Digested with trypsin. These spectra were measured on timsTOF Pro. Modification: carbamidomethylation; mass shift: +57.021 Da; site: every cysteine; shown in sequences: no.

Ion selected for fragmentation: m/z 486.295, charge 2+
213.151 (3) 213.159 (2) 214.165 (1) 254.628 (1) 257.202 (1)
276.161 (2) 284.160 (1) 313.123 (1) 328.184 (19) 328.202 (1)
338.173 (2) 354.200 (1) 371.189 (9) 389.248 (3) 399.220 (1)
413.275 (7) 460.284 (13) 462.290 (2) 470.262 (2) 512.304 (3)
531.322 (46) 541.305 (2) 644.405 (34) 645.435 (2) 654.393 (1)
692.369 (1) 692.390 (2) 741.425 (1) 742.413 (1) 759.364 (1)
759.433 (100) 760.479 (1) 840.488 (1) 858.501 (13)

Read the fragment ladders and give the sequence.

The uncharged mass of the precursor at m/z 486.295 (2+) is 970.575 Da.

From the C-terminus, the y series, with water plus one proton (19.018) as its origin:
y2 276.161: +257.143 = a gap consistent with E + K, or R + T
y3 389.248: +113.087 = L/I
y4 460.284: +71.036 = A
y5 531.322: +71.038 = A
y6 644.405: +113.083 = L/I
y7 759.433: +115.028 = D
y8 858.501: +99.068 = V
From the final y ion to the whole peptide (MH+): 113.08 = L/I

Take a proton (1.007) as the start and read the b series from the N-terminus:
b2 213.159: +212.152 = a gap consistent with L/I + V
b3 328.184: +115.025 = D
b5 512.304: +184.120 = a gap consistent with A + L/I

Combined: LVDLAAL(257.143 Da). These steps give only the mass of each gap. L = Leu or Ile.

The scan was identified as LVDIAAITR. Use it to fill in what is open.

TR accounts for the 257.143 gap (calc. 257.149).
Calculated mass 970.581 Da; observed 970.575 Da.

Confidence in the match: 0.99
Peak annotations:
b2: 213.159
y2: 276.161
b3: 328.184
DIAA internal: 371.189
y3: 389.248
VDIA internal: 399.220
y4: 460.284
b5: 512.304
y5: 531.322
y6: 644.405
y7-H2O: 741.425
y7: 759.433
y8-H2O: 840.488
y8: 858.501